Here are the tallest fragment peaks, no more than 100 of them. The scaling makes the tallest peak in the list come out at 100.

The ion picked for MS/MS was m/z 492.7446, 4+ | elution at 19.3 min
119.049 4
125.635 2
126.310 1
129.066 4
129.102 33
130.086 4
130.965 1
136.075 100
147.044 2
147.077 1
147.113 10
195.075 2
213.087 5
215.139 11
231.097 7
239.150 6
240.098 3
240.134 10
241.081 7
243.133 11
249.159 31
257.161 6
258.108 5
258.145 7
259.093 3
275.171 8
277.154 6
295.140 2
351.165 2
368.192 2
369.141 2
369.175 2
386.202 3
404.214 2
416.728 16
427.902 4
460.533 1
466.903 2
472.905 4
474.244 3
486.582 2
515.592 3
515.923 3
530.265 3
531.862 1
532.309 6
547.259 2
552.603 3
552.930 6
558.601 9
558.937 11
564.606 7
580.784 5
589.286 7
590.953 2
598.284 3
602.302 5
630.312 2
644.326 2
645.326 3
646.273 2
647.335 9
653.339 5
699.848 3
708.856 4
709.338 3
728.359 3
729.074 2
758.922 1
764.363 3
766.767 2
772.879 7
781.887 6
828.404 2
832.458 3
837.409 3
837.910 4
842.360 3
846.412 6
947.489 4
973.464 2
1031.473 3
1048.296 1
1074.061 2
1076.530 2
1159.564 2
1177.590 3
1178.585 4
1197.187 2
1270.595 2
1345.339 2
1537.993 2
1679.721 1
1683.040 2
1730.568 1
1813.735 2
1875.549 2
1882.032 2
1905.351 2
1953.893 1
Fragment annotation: y(1)+ +K (147.11), y(2)+ +Q (275.17), y(3)+ +E (404.21), y(4)+ +K (532.31), y(5)+ +D (647.34), y(7)+ +GK (832.46), y(7)++ (416.73), y(8)+ +N[Deamidated] (947.49), y(8)++ (474.24), y(9)+ +E (1076.53), y(10)++ +T (589.29), y(11)++ +K (653.34), y(13)++ +EQ (781.89), y(14)++ +E (846.41), y(14)+++ (564.61), y(15)+++ +L (602.30), b(2)+ +YL (277.15), y(1)-H2O+ (129.10), y(1)-NH3+ (130.09), y(2)-H2O+ (257.16), y(2)-NH3+ (258.15), y(3)-H2O+ (386.20), y(5)-NH3+ (630.31), y(10)-H2O+ (1159.56), y(10)-NH3++ (580.78), y(11)-H2O++ (644.33), y(12)-NH3++ (708.86), y(13)-H2O++ (772.88), y(14)-H2O++ (837.41), b(5)-NH3+ (646.27), a(2)+ (249.16), int TE-H2O (213.09), int LE-CO (215.14), int TE (231.10), int EQ-H2O (240.10), int EE-H2O (241.08), int LE (243.13), int EQ (258.11), int EE (259.09), immonium Y (136.08), y(14)-H2O++ isotope (837.91)
Possible identities:
#1 YLEEQKTEN[Deamidated]GKDKEQK (confident, 99%)
Modifications: deamidation on N9 | Chemical formula: C83H134N22O33 | Theoretical neutral mass: 1966.9484 Da | Species: Homo sapiens | Measured neutral mass: 1966.949 Da | Order not shown by the fragments: E4-Q5, G10-K11

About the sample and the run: Species: Homo sapiens. Conditions of this sample: clinical group: histologically normal; time: adult; material: CD8+ T cells; extract: SDS-PAGE gel protein fractionation; method: gel fractionation, LTQ Orbitrap Elite; fraction: 08. Enzymatic digestion was performed using trypsin. Fragmentation was carried out by HCD.